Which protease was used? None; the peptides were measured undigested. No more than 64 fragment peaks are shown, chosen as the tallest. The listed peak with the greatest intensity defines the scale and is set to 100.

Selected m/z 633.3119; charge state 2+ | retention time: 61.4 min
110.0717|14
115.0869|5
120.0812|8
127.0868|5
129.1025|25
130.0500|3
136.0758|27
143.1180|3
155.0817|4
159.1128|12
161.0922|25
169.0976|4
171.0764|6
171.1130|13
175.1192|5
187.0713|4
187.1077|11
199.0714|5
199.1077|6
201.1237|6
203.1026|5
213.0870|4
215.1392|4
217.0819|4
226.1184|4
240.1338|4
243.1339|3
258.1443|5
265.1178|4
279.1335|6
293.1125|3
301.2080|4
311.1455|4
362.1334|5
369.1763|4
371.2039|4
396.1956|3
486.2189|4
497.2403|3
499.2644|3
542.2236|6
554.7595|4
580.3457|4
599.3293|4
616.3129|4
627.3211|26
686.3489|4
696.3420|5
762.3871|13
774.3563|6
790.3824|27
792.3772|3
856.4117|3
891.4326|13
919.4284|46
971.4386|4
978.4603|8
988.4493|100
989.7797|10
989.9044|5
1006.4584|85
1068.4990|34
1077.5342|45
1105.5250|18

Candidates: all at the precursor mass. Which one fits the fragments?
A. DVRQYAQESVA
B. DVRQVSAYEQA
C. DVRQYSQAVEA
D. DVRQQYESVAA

Option D, DVRQQYESVAA. Matched fragment ions of the b and y series: 2 for A, 2 for B, 2 for C and 8 for D.

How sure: 0.99
Peak assignments:
m/z 161.0922: y2
m/z 371.2039: b3
m/z 499.2644: b4
m/z 627.3211: b5
m/z 790.3824: b6
m/z 919.4284: b7
m/z 1006.4584: b8
m/z 1105.5250: b9
m/z 988.4493: b8-H2O
m/z 187.1077: a2
m/z 599.3293: a5
m/z 762.3871: a6
m/z 891.4326: a7
m/z 978.4603: a8
m/z 1077.5342: a9
m/z 143.1180: int VA-CO
m/z 171.1130: int VA
m/z 199.0714: int ES-H2O
m/z 217.0819: int ES
m/z 240.1338: int SVA-H2O
m/z 258.1443: int SVA
m/z 265.1178: int YE-CO
m/z 293.1125: int YE
m/z 136.0758: imm(Y)